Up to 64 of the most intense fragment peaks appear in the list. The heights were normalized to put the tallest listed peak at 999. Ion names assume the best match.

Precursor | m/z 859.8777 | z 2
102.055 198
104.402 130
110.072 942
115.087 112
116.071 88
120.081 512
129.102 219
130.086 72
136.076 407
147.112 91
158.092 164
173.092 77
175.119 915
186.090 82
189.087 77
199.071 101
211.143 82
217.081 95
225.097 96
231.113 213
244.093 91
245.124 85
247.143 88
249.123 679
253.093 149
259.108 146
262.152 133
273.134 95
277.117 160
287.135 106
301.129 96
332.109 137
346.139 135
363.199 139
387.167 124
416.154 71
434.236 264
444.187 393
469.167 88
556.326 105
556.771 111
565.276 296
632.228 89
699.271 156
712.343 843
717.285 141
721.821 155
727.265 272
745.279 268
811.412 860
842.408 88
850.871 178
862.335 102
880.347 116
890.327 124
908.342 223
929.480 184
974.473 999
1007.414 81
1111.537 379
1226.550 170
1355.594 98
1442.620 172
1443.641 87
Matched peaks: 175.12 = y1 +R | 262.15 = y2 +S | 363.20 = y3 +T | 434.24 = y4 +A | 565.28 = y5 +M | 712.34 = y6 +F | 811.41 = y7 +V | 974.47 = y8 +Y | 1111.54 = y9 +H | 1226.55 = y10 +D | 1355.59 = y11 +E | 1442.62 = y12 +S | 721.82 = y12^2 | 277.12 = b2 +EF | 745.28 = b6 | 908.34 = b7 +Y | 1007.41 = b8 +V | 158.09 = y1-NH3 | 245.12 = y2-NH3 | 259.11 = b2-H2O | 346.14 = b3-H2O | 727.27 = b6-H2O | 890.33 = b7-H2O | 102.06 = a1 | 249.12 = a2 | 717.29 = a6 | 880.35 = a7 | 850.87 = p-H2O^2 | 173.09 = internal AT | 189.09 = internal TS | 199.07 = internal SE-H2O | 217.08 = internal SE | 225.10 = internal DH-CO | 247.14 = internal VF | 253.09 = internal DH | 273.13 = internal HY-CO | 301.13 = internal HY | 332.11 = internal SED | 416.15 = internal DHY | 469.17 = internal SEDH | 110.07 = immonium H | 120.08 = immonium F | 136.08 = immonium Y
Sequence: EFSEDHYVFMATSR
Conf.: near certain, 99%
Monoisotopic mass: 1717.7406 Da
Precursor mass error: +0.1 ppm
Backbone bonds with an ion: 12 of 13
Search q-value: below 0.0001
Protein: DNA gyrase subunit A (gyrA, A0ABR4RD27)
Taxon: Bordetella bronchiseptica
Residues the ladder does not order: E1-F2

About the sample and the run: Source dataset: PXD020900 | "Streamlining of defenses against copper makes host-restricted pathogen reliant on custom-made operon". Organism: Bordetella bronchiseptica. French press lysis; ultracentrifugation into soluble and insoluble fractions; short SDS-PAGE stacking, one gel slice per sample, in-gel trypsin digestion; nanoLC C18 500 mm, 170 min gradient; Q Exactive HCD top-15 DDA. The sample: material: cells; medium: Stainer-Scholte medium. Protein cleavage by trypsin. MS instrument: Q Exactive.